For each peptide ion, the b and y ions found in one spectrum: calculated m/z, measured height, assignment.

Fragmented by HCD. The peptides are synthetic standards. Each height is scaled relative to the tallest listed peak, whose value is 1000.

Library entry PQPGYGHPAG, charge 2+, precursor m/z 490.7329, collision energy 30
mz 226.119 intens 690 <b2>
mz 244.129 intens 170 <y3>
mz 369.172 intens 20 <b7++>
mz 378.177 intens 100 <y8++>
mz 381.188 intens 20 <y4>
mz 438.210 intens 30 <y5>
mz 442.206 intens 20 <y9++>
mz 601.273 intens 20 <y6>
mz 658.294 intens 50 <y7>
mz 737.337 intens 80 <b7>
mz 755.347 intens 1000 <y8>

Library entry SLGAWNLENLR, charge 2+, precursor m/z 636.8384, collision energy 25
mz 175.119 intens 90 <y1>
mz 201.123 intens 420 <b2>
mz 258.145 intens 520 <b3>
mz 288.203 intens 70 <y2>
mz 329.182 intens 360 <b4>
mz 402.246 intens 200 <y3>
mz 472.751 intens 210 <y7++>
mz 508.270 intens 30 <y8++>
mz 515.261 intens 140 <b5>
mz 531.289 intens 510 <y4>
mz 536.780 intens 180 <y9++>
mz 593.322 intens 80 <y10++>
mz 629.304 intens 50 <b6>
mz 644.373 intens 380 <y5>
mz 742.388 intens 60 <b7>
mz 758.416 intens 860 <y6>
mz 871.431 intens 20 <b8>
mz 944.495 intens 1000 <y7>
mz 1015.532 intens 160 <y8>
mz 1072.553 intens 960 <y9>
mz 1098.558 intens 20 <b10>

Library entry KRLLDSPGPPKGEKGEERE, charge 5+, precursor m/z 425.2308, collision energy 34
mz 148.060 intens 40 <y1>
mz 199.647 intens 20 <b3++>
mz 256.189 intens 30 <b4++>
mz 285.203 intens 40 <b2>
mz 304.162 intens 180 <y2>
mz 313.703 intens 60 <b5++>
mz 357.219 intens 190 <b6++>
mz 374.185 intens 160 <y6++>
mz 386.863 intens 50 <y10+++>
mz 397.240 intens 80 <b11+++>
mz 398.287 intens 40 <b3>
mz 405.745 intens 40 <b7++>
mz 416.247 intens 40 <b12+++>
mz 419.214 intens 320 <y11+++>
mz 433.204 intens 420 <y3>
mz 434.256 intens 380 <b8++>
mz 438.221 intens 140 <y12+++>
mz 438.707 intens 20 <y7++>
mz 467.217 intens 380 <y8++>
mz 470.572 intens 770 <y13+++>
mz 482.782 intens 20 <b9++>
mz 499.583 intens 80 <y14+++>
mz 511.371 intens 80 <b4>
mz 531.265 intens 480 <y9++>
mz 537.925 intens 20 <y15+++>
mz 562.247 intens 120 <y4>
mz 579.791 intens 1000 <y10++>
mz 619.268 intens 620 <y5>
mz 626.398 intens 70 <b5>
mz 628.318 intens 530 <y11++>
mz 656.828 intens 580 <y12++>
mz 705.355 intens 180 <y13++>
mz 713.430 intens 110 <b6>
mz 747.363 intens 170 <y6>
mz 752.436 intens 20 <b14++>
mz 867.505 intens 40 <b8>
mz 876.406 intens 40 <y7>
mz 933.427 intens 380 <y8>
mz 1061.522 intens 60 <y9>
mz 1158.575 intens 70 <y10>

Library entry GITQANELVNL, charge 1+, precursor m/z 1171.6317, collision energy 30
mz 171.113 intens 135 <b2>
mz 246.145 intens 203 <y2>
mz 272.160 intens 203 <b3>
mz 400.219 intens 311 <b4>
mz 471.256 intens 567 <b5>
mz 585.299 intens 203 <b6>
mz 714.342 intens 1000 <b7>
mz 827.426 intens 689 <b8>
mz 926.494 intens 365 <b9>

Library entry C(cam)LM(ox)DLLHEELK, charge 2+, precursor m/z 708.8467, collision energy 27
mz 147.113 intens 539 <y1>
mz 260.197 intens 846 <y2>
mz 274.122 intens 846 <b2>
mz 389.239 intens 231 <y3>
mz 421.157 intens 308 <b3>
mz 518.282 intens 539 <y4>
mz 536.184 intens 461 <b4>
mz 572.289 intens 461 <y9++>
mz 579.252 intens 308 <b9++>
mz 628.831 intens 308 <y10++>
mz 635.794 intens 77 <b10++>
mz 649.268 intens 308 <b5>
mz 655.341 intens 1000 <y5>
mz 762.352 intens 231 <b6>
mz 768.425 intens 692 <y6>
mz 881.509 intens 385 <y7>
mz 899.411 intens 231 <b7>
mz 996.536 intens 769 <y8>
mz 1028.454 intens 154 <b8>
mz 1143.571 intens 1000 <y9>
mz 1157.497 intens 539 <b9>
mz 1270.581 intens 308 <b10>

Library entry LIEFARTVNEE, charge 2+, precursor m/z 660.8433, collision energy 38
mz 148.060 intens 120 <y1>
mz 227.175 intens 410 <b2>
mz 356.218 intens 80 <b3>
mz 391.146 intens 40 <y3>
mz 730.425 intens 40 <b6>
mz 747.363 intens 110 <y6>
mz 818.400 intens 350 <y7>
mz 831.472 intens 50 <b7>
mz 930.541 intens 20 <b8>
mz 965.469 intens 530 <y8>
mz 1044.584 intens 90 <b9>
mz 1094.511 intens 1000 <y9>
mz 1173.626 intens 10 <b10>
mz 1207.595 intens 100 <y10>

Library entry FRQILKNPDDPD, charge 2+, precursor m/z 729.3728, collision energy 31
mz 231.098 intens 870 <y2>
mz 304.177 intens 50 <b2>
mz 346.124 intens 140 <y3>
mz 393.753 intens 10 <b6++>
mz 432.235 intens 30 <b3>
mz 450.774 intens 120 <b7++>
mz 499.301 intens 40 <b8++>
mz 545.319 intens 90 <b4>
mz 556.814 intens 270 <b9++>
mz 558.204 intens 310 <y5>
mz 614.328 intens 1000 <b10++>
mz 655.839 intens 10 <y11++>
mz 658.404 intens 220 <b5>
mz 662.854 intens 60 <b11++>
mz 672.247 intens 60 <y6>
mz 786.498 intens 420 <b6>
mz 800.342 intens 40 <y7>
mz 900.541 intens 480 <b7>
mz 913.426 intens 20 <y8>
mz 1112.621 intens 180 <b9>
mz 1227.648 intens 630 <b10>

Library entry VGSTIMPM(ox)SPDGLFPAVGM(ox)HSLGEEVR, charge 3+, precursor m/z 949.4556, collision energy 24
mz 175.119 intens 20 <y1>
mz 274.187 intens 20 <y2>
mz 345.177 intens 30 <b4>
mz 403.230 intens 10 <y3>
mz 458.261 intens 100 <b5>
mz 565.767 intens 20 <y10++>
mz 589.301 intens 150 <b6>
mz 699.346 intens 90 <y13++>
mz 772.880 intens 30 <y14++>
mz 789.410 intens 20 <y7>
mz 833.390 intens 20 <b8>
mz 857.933 intens 30 <y16++>
mz 920.422 intens 20 <b9>
mz 926.469 intens 20 <y8>
mz 963.973 intens 90 <y18++>
mz 1007.489 intens 60 <y19++>
mz 1073.504 intens 10 <y9>
mz 1081.006 intens 20 <y20++>
mz 1129.536 intens 1000 <b22++>
mz 1130.526 intens 610 <y10>
mz 1195.053 intens 230 <y22++>
mz 1251.595 intens 20 <y23++>
mz 1302.607 intens 20 <b13>
mz 1397.684 intens 50 <y13>
mz 1544.753 intens 10 <y14>

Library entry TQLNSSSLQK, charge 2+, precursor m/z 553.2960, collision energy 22
mz 147.113 intens 80 <y1>
mz 230.114 intens 1000 <b2>
mz 275.171 intens 60 <y2>
mz 343.198 intens 240 <b3>
mz 388.255 intens 20 <y3>
mz 438.743 intens 30 <y8++>
mz 457.241 intens 100 <b4>
mz 475.287 intens 50 <y4>
mz 502.772 intens 90 <y9++>
mz 562.320 intens 120 <y5>
mz 649.352 intens 240 <y6>
mz 763.394 intens 480 <y7>
mz 831.421 intens 10 <b8>
mz 876.479 intens 960 <y8>
mz 959.479 intens 40 <b9>

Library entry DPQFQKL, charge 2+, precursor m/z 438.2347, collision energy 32
mz 132.102 intens 360 <y1>
mz 213.087 intens 350 <b2>
mz 260.197 intens 1000 <y2>
mz 341.146 intens 330 <b3>
mz 380.721 intens 550 <y6++>
mz 388.255 intens 170 <y3>
mz 488.214 intens 160 <b4>
mz 535.324 intens 520 <y4>
mz 616.273 intens 90 <b5>
mz 663.382 intens 260 <y5>
mz 744.367 intens 20 <b6>
mz 760.435 intens 40 <y6>

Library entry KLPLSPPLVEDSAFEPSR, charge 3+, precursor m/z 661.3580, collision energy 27
mz 175.119 intens 50 <y1>
mz 180.106 intens 10 <y3++>
mz 242.186 intens 90 <b2>
mz 262.151 intens 20 <y2>
mz 318.161 intens 50 <y5++>
mz 318.708 intens 60 <b6++>
mz 353.680 intens 10 <y6++>
mz 359.204 intens 540 <y3>
mz 367.234 intens 150 <b7++>
mz 397.196 intens 20 <y7++>
mz 423.776 intens 50 <b8++>
mz 452.323 intens 60 <b4>
mz 473.310 intens 110 <b9++>
mz 488.246 intens 400 <y4>
mz 519.230 intens 10 <y9++>
mz 537.832 intens 80 <b10++>
mz 539.355 intens 210 <b5>
mz 568.765 intens 20 <y10++>
mz 595.345 intens 50 <b11++>
mz 635.315 intens 1000 <y5>
mz 636.408 intens 40 <b6>
mz 638.861 intens 110 <b12++>
mz 673.833 intens 20 <y12++>
mz 674.380 intens 80 <b13++>
mz 706.352 intens 360 <y6>
mz 722.359 intens 180 <y13++>
mz 747.914 intens 30 <b14++>
mz 765.875 intens 20 <y14++>
mz 793.384 intens 290 <y7>
mz 812.435 intens 30 <b15++>
mz 846.545 intens 500 <b8>
mz 870.944 intens 30 <y16++>
mz 908.411 intens 340 <y8>
mz 945.613 intens 280 <b9>
mz 1037.453 intens 270 <y9>
mz 1074.656 intens 60 <b10>
mz 1136.522 intens 60 <y10>
mz 1189.683 intens 40 <b11>
mz 1249.606 intens 10 <y11>
mz 1276.715 intens 20 <b12>
mz 1347.752 intens 40 <b13>